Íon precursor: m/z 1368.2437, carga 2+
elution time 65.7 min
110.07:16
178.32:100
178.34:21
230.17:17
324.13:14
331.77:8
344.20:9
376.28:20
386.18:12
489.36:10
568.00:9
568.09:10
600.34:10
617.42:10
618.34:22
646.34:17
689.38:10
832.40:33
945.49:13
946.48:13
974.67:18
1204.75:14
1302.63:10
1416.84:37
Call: LFTFHADIC[Carbamidomethyl]TLPDTEK[TMT6plex]QIK[TMT6plex] (almost certain, 99%)
Modified residues: carbamidomethylation on C9, a TMT 6/10/11-plex tag on K16 and a TMT 6/10/11-plex tag on K19 | Intensity explained: 58% | Bond coverage: 9 of 18 | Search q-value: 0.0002 | Taxon: Bos taurus | Observed mass: 2734.473 Da | Residues whose order the peaks leave open: L1-H5, A6-D7, C9-L11, P12-D13, T14-E15
Matched peaks:
376.28: y1
489.36: y2
617.42: y3
974.67: y4
1204.75: y6
1416.84: y8
646.34: b5
832.40: b7
945.49: b8
344.20: b3-H2O
618.34: a5
324.13: int(HAD)
386.18: int(TFH)
110.07: immonium H
230.17: intact tag

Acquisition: Sample origin: Homo sapiens. Protein cleavage by trypsin. Recorded with HCD fragmentation (instrument: Orbitrap Fusion Lumos).